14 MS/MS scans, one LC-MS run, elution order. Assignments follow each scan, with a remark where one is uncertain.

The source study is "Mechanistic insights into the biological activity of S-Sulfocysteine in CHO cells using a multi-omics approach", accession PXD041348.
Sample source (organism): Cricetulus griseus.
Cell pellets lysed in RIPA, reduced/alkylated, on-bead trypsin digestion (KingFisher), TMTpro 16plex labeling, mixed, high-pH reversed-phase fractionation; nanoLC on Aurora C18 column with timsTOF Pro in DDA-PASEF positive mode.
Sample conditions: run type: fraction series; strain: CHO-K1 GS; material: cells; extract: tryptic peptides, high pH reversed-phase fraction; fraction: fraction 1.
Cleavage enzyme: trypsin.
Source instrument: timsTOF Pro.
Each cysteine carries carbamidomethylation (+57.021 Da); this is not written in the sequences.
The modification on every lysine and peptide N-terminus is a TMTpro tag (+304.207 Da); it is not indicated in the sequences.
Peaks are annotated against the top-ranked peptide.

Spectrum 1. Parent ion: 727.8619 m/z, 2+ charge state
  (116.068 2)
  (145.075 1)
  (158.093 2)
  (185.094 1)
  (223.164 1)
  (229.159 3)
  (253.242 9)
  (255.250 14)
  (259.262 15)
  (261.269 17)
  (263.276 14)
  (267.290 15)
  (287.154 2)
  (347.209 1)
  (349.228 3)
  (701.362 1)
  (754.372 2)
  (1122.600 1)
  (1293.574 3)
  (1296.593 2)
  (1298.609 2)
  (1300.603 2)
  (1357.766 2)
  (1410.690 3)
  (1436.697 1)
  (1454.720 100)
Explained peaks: 347.209 y3 | 701.362 y6 | 754.372 b4 | 158.093 y1-17 | 1454.720 parent
Best match: SCTTPQEATR
Confidence: 0.60
Close rivals: none of these (prob. 0.40)
Neutral mass: 1453.709 Da

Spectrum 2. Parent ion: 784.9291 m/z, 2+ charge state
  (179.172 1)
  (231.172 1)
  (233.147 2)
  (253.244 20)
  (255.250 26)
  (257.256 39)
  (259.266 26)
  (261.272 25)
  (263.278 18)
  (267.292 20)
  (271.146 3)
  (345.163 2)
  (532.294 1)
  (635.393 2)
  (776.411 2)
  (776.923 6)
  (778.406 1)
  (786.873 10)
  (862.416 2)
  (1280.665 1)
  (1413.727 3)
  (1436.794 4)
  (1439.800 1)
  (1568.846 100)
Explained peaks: 862.416 b5 | 1436.794 b8 | 776.411 parent-17^2 | 1568.846 parent
Best match: GNEQEAAKN
Confidence: 0.65
Close rivals: none of these (prob. 0.35)
Neutral mass: 1567.844 Da

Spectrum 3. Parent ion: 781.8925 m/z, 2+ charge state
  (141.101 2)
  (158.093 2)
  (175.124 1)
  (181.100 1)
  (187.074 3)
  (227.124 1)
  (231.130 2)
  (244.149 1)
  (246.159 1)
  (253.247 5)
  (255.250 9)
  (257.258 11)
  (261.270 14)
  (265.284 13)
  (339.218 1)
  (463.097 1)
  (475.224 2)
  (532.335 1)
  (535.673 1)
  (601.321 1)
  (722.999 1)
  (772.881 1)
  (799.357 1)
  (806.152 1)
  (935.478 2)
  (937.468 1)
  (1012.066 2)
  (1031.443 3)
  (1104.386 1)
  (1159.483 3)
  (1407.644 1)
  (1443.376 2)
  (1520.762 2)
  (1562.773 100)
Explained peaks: 246.159 y2 | 475.224 y5 | 1031.443 y11 | 1159.483 y12 | 532.335 b2 | 158.093 y1-17 | 772.881 parent-18^2 | 1562.773 parent
Best match: VQPASGEN(deam)GGDAR
Confidence: 0.45
Close rivals: none of these (prob. 0.55)
Neutral mass: 1561.770 Da

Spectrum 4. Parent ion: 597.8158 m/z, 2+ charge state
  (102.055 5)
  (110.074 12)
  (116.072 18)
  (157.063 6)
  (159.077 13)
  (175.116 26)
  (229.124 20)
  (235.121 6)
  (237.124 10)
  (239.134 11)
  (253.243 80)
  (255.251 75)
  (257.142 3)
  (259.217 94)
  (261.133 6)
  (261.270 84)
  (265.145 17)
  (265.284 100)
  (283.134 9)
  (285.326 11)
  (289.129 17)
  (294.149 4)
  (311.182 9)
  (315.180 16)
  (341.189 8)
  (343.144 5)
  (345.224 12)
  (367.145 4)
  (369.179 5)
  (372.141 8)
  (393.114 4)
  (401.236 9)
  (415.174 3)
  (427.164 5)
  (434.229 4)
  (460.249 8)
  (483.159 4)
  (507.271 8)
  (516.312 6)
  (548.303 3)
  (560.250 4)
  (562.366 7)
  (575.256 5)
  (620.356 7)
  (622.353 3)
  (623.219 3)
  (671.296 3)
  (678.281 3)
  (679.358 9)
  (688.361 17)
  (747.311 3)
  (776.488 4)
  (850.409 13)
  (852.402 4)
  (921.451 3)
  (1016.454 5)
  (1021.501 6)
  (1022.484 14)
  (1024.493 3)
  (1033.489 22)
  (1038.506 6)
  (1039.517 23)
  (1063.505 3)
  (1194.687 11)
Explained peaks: 175.116 y1 | 345.224 y3 | 460.249 y4 | 688.361 y6 | 507.271 b2 | 620.356 b3 | 850.409 b5 | 921.451 b6
Best match: SDIDDAVR
Confidence: 0.80
Close rivals: none of these (prob. 0.20)
Neutral mass: 1193.617 Da

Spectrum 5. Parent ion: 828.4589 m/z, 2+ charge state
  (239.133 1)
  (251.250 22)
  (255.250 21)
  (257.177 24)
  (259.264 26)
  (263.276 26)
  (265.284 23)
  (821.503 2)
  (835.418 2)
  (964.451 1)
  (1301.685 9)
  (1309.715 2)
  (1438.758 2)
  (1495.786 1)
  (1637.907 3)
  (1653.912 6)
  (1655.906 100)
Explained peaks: 821.503 y4 | 835.418 b5 | 964.451 b6 | 1655.906 parent
Best match: QESADELQK
Confidence: 0.70
Close rivals: none of these (prob. 0.30)
Neutral mass: 1654.903 Da

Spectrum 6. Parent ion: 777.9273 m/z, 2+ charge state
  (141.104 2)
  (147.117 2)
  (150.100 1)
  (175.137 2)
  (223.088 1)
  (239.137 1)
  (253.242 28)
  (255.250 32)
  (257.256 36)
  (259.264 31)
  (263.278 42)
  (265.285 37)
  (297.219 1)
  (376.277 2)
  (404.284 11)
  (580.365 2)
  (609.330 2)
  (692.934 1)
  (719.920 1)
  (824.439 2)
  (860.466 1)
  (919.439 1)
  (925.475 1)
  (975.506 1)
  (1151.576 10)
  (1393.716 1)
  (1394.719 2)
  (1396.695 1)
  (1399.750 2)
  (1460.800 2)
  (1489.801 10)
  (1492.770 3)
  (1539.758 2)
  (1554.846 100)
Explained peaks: 580.365 y2 | 824.439 y4 | 925.475 y5 | 1151.576 y7 | 404.284 b1 | 860.466 b5 | 975.506 b6 | 1554.846 parent
Best match: VPETEDEK
Confidence: 0.80
Close rivals: none of these (prob. 0.20)
Neutral mass: 1553.840 Da

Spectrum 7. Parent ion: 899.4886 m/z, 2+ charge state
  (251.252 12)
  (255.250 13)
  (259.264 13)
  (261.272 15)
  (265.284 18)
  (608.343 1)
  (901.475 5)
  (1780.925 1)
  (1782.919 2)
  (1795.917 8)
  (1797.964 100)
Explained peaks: 1797.964 parent
Best match: NEGCPVDATVK
Confidence: 0.60
Close rivals: none of these (prob. 0.40)
Neutral mass: 1796.963 Da

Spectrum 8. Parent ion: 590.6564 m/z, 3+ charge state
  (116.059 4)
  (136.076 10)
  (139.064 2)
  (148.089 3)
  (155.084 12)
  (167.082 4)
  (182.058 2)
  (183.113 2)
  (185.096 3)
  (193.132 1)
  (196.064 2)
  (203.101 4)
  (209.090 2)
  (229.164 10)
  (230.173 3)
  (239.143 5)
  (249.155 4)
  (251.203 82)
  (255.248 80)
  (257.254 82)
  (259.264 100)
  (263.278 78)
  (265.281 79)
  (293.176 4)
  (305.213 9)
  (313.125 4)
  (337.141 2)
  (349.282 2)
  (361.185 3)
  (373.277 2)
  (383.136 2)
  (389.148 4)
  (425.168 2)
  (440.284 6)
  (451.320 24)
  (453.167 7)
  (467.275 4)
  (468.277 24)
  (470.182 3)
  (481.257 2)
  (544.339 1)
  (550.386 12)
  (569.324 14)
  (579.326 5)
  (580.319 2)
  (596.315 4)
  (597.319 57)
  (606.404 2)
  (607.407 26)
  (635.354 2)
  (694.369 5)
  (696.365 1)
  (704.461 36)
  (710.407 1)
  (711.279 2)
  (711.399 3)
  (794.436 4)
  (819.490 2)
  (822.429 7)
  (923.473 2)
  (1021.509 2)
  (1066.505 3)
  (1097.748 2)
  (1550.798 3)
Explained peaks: 451.320 y1 | 550.386 y2 | 607.407 y3 | 704.461 y4 | 819.490 y5 | 468.277 b1 | 597.319 b2 | 694.369 b3 | 822.429 b4 | 1066.505 b6 | 440.284 a1 | 569.324 a2 | 794.436 a4 | 136.076 immonium Y | 305.213 intact tag
Best match: YEPQEDPGVK
Confidence: 0.99
Share of listed intensity explained: 27% | Neutral mass: 1768.947 Da | Specificity: one end was not made by the enzyme

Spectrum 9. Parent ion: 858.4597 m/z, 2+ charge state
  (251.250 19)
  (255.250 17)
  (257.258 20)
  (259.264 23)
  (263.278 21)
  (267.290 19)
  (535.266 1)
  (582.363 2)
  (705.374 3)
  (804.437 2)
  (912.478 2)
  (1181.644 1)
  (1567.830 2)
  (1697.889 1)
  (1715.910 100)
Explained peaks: 582.363 y2 | 912.478 y5 | 1181.644 y8 | 535.266 b2 | 705.374 b4 | 804.437 b5 | 1715.910 parent
Best match: DDAVVQSDMK
Confidence: 0.90
Share of listed intensity explained: 47% | Neutral mass: 1714.905 Da | Specificity: one end was not made by the enzyme

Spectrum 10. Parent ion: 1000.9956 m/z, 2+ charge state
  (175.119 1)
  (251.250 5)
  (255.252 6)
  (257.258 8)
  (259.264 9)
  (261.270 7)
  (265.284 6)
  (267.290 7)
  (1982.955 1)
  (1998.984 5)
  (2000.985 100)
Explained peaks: 175.119 y1 | 2000.985 parent
Best match: AAENDFSVSQAEVSSR
Confidence: 0.60
Close rivals: none of these (prob. 0.40)
Neutral mass: 1999.977 Da

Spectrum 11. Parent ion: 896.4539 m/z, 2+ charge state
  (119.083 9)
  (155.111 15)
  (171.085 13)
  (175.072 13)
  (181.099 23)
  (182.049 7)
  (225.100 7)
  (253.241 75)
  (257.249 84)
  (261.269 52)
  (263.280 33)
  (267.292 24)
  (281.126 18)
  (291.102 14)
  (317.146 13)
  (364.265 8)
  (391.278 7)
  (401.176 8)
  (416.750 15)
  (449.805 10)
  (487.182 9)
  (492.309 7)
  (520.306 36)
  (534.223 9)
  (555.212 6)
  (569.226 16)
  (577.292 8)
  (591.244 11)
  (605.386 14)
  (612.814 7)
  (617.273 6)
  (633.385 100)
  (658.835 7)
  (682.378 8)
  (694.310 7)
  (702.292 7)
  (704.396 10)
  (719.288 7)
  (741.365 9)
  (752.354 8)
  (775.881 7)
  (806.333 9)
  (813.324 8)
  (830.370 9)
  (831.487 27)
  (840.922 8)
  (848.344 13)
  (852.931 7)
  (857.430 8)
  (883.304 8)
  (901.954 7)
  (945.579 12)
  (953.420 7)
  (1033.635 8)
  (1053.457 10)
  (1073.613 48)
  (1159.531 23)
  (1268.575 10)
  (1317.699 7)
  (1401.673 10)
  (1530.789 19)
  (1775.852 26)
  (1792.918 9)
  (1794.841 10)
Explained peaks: 591.244 y6 | 719.288 y7 | 848.344 y8 | 1159.531 y11 | 520.306 b2 | 633.385 b3 | 831.487 b5 | 1073.613 b7 | 401.176 y4-18 | 492.309 a2 | 605.386 a3
Best match: SQLPTLEQDGGTQN
Confidence: 0.65
Close rivals: none of these (prob. 0.35)
Neutral mass: 1790.893 Da

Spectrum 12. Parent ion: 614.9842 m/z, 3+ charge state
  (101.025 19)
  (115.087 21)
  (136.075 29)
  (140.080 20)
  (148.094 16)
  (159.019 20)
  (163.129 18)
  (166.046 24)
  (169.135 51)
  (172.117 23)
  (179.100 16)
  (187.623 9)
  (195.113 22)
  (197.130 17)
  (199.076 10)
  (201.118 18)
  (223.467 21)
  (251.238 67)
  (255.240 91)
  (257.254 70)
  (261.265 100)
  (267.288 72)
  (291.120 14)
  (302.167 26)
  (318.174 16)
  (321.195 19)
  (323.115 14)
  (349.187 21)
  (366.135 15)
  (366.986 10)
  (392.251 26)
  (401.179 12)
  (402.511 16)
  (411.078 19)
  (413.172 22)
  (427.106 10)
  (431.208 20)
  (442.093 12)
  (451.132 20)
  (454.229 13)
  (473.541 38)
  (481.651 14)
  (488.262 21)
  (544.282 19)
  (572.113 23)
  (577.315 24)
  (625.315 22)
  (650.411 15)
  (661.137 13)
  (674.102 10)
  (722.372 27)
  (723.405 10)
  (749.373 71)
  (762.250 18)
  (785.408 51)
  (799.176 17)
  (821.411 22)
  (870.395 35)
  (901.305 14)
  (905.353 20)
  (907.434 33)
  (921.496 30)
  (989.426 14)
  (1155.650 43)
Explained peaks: 431.208 y4 | 625.315 y6 | 722.372 y7 | 392.251 b1 | 577.315 b3 | 749.373 b5 | 907.434 b7
Best match: SGQGDASLTPPPTPVD
Confidence: 0.70
Close rivals: none of these (prob. 0.30)
Neutral mass: 1841.931 Da

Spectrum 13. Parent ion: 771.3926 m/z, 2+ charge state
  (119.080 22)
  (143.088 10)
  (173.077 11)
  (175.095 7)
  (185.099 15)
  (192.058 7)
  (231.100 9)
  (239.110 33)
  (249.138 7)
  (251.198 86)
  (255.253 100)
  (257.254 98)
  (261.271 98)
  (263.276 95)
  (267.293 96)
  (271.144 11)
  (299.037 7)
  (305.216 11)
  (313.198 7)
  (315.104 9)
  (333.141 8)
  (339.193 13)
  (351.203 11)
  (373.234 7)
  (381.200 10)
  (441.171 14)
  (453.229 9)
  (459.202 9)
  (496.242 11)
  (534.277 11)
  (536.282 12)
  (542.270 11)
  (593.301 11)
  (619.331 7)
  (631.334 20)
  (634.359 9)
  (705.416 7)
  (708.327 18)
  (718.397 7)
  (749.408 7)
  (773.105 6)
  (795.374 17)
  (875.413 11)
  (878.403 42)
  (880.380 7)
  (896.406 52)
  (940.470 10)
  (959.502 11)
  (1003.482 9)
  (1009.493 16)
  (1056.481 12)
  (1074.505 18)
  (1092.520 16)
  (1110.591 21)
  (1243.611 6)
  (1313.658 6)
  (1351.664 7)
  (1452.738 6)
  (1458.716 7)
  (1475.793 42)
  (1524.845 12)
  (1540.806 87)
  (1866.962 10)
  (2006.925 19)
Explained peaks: 536.282 b2 | 593.301 b3 | 708.327 b4 | 896.406 b6 | 1009.493 b7 | 1351.664 b10 | 1452.738 b11 | 878.403 b6-18 | 1092.520 b8-18 | 305.216 intact tag
Best match: ACGDSTLTQITA
Confidence: 0.90
Share of listed intensity explained: 14% | Neutral mass: 1540.771 Da | Specificity: one end was not made by the enzyme

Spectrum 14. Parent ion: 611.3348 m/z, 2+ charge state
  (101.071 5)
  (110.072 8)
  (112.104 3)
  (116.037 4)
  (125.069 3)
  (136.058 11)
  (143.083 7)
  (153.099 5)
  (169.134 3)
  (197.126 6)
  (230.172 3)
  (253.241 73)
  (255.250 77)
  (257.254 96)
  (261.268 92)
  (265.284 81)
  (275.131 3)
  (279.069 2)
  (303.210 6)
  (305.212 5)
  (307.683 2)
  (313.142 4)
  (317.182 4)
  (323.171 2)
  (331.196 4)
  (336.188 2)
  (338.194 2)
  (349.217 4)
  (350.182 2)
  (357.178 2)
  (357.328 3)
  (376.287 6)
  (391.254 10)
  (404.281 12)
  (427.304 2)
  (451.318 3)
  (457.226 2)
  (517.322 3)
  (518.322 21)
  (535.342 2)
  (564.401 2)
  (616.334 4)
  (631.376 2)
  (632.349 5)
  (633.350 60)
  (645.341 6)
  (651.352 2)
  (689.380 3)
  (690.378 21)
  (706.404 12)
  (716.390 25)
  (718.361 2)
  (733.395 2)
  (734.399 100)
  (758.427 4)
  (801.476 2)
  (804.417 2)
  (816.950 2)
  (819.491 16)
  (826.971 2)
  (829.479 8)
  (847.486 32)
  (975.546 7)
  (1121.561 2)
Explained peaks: 404.281 b1 | 518.322 b2 | 633.350 b3 | 734.399 b4 | 847.486 b5 | 975.546 b6 | 357.178 y3-18 | 616.334 b3-17 | 716.390 b4-18 | 829.479 b5-18 | 376.287 a1 | 706.404 a4 | 819.491 a5 | 101.071 immonium Q | 305.212 intact tag
Best match: VNDTIQID
Confidence: 0.95
Share of listed intensity explained: 35% | Neutral mass: 1220.655 Da | Specificity: one end was not made by the enzyme